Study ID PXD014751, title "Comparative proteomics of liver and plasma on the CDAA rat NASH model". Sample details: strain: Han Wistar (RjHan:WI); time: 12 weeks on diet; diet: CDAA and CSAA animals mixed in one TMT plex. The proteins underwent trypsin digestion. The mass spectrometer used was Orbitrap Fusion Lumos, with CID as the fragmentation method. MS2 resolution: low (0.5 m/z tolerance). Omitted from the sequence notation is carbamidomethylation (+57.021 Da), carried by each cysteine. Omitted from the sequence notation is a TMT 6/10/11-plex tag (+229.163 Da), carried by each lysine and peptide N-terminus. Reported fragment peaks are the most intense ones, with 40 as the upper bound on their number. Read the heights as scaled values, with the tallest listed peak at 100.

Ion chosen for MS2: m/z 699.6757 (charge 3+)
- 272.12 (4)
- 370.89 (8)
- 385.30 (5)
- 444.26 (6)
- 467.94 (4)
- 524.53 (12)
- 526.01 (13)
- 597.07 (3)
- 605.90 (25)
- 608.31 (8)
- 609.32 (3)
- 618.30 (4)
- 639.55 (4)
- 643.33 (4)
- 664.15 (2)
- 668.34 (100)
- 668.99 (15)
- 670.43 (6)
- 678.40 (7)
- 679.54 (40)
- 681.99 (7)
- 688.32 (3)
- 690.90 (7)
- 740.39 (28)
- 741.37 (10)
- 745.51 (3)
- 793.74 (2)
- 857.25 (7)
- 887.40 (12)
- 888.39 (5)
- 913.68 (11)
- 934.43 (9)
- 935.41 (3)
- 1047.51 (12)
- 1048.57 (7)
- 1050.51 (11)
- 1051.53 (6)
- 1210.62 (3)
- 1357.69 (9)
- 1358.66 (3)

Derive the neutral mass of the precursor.
2096.005 Da, the result of (m/z minus 1.00728) times 3.

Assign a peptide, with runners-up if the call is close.
SGYAPDGGLYM[Oxidation]PEELPR - firm

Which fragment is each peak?
272.12 y2, 370.89 y6++, 385.30 y3, 444.26 y7++, 467.94 b8++, 524.53 b9++, 526.01 y8++, 605.90 b10++, 608.31 b4, 609.32 b4 iso1, 639.55 y11++, 643.33 y5, 670.43 b11-H2O++, 679.54 b11++, 740.39 y6, 741.37 y6 iso1, 745.51 y13++, 887.40 y7, 888.39 y7 iso1, 913.68 b15++, 934.43 b8, 935.41 b8 iso1, 1047.51 b9, 1048.57 b9 iso1, 1050.51 y8, 1051.53 y8 iso1, 1210.62 b10, 1357.69 b11, 1358.66 b11 iso1

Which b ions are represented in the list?
b4, b8, b9, b10, b11 and b15.

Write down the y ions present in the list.
y2, y3, y5, y6, y7, y8, y11 and y13.

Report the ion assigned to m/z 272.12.
The peak at m/z 272.12 is assigned to y2, which represents the last 2 residues (PR), charge 1+.

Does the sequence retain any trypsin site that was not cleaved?
Zero missed sites.